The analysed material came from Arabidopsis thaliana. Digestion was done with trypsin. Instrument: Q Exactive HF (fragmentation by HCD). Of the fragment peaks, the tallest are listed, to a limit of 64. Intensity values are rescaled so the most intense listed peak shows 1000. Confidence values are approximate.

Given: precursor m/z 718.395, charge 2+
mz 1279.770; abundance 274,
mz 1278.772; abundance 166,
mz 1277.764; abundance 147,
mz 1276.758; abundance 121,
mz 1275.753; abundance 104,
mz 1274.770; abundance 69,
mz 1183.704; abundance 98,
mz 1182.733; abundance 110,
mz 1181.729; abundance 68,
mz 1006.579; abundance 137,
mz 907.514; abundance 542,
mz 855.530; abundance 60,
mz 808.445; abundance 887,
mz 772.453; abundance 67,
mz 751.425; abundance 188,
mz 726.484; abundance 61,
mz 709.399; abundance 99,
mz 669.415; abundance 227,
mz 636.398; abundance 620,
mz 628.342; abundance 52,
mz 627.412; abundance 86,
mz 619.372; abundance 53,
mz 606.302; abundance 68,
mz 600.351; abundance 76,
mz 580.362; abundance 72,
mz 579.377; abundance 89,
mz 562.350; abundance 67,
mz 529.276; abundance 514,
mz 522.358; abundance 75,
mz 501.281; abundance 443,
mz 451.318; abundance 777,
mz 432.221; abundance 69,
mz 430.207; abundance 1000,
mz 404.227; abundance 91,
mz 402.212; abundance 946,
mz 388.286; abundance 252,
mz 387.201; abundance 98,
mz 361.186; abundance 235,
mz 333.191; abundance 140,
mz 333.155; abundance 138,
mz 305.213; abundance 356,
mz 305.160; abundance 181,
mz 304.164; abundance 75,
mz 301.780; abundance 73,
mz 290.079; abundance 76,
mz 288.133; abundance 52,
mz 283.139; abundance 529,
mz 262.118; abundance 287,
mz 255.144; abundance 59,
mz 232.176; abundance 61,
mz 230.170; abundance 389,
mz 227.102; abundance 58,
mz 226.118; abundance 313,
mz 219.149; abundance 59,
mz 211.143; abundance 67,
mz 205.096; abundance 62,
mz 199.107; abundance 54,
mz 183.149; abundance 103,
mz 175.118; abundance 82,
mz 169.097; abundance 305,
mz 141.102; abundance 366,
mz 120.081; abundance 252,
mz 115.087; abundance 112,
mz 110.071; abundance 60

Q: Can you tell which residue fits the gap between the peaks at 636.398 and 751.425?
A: The difference is 115.027, which corresponds to aspartate (D), residue mass 115.027.

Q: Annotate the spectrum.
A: y1 +K[+304.2071] at 451.318; y2 +Q at 579.377; y3 +G at 636.398; y4 +D at 751.425; y5 +G at 808.445; y6 +V at 907.514; y7 +V at 1006.579; b2 +PA at 169.097; b3 +G at 226.118; b4 +G at 283.139; b5 +F at 430.207; b6 +V at 529.276; b7 +V at 628.342; y2-NH3 at 562.350; y3-NH3 at 619.372; a2 at 141.102; a4 at 255.144; a5 at 402.212; a6 at 501.281; a7 at 600.351; internal GF at 205.096; internal GGF at 262.118; internal GFV at 304.164; internal AGGF at 333.155; internal GGFV at 361.186; immonium F at 120.081; intact tag at 305.213

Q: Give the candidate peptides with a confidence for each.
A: PAGGFVVGDGQK[+304.2071] (almost certain, 99%)

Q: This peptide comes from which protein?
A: Sugar transport protein 1 (STP1, P23586), residues 2 to 13.

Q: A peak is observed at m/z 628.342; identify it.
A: Peak at m/z 628.342, assigned b7: the first 7 residues (PAGGFVV), charge 1+.

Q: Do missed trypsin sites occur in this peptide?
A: No missed sites.

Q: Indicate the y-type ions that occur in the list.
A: y1, y2, y3, y4, y5, y6 and y7.